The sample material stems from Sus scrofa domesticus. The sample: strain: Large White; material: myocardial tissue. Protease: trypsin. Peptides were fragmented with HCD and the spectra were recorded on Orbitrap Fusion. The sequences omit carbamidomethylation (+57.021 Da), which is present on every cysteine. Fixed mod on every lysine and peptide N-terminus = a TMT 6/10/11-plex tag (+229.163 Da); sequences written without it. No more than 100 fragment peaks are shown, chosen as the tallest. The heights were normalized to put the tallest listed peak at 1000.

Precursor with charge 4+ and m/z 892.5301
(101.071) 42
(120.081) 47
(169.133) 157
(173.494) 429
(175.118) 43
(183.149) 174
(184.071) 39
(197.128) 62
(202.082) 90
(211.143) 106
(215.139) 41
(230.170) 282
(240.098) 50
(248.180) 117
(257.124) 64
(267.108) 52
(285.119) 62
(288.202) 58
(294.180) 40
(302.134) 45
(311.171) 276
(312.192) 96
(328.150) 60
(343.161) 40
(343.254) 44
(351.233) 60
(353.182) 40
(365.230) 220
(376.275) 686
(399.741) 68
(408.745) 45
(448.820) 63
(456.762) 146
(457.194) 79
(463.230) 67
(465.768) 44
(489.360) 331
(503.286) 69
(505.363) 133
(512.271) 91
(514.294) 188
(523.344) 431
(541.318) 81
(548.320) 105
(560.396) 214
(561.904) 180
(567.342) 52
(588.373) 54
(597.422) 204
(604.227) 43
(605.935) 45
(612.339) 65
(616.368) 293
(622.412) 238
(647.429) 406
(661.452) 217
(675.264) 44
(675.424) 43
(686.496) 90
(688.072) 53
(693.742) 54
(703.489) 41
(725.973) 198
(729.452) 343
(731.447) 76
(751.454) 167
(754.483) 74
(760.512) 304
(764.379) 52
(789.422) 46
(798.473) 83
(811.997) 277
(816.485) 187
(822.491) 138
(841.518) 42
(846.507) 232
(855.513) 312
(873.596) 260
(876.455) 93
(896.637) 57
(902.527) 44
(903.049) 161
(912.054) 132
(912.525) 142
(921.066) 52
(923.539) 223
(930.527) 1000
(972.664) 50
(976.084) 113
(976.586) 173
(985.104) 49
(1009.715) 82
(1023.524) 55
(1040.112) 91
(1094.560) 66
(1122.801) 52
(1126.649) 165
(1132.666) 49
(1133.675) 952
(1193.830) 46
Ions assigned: imm. Q at 101.07, tag ion at 230.17, internal LND at 343.16, y1 at 376.28, b4 2+ at 448.82, y2 at 489.36, b5 2+ at 505.36, y3 at 560.40, b6 2+ at 561.90, b7 2+ at 597.42, y4 at 647.43, b8 2+ at 661.45, b2 at 686.50, b9 2+ at 725.97, b10 2+ at 754.48, y5 at 760.51, b11 2+ at 812.00, b12-H2O 2+ at 846.51, b12 2+ at 855.51, y6 at 873.60, b4 at 896.64, b13-H2O 2+ at 903.05, b13 2+ at 912.05, y7 at 972.66, b14 2+ at 976.08, b14 2+ iso1 at 976.59, b5 at 1009.72, b15 2+ at 1040.11, b6 at 1122.80, b7 at 1193.83
Match: KVPILLAQEGDSLQQLNDSSVIISALK 99%
Formula: C151[13C]12H279N36[15N]3O48; Backbone bonds with an ion: 20 of 26; Precursor neutral mass: 3566.091 Da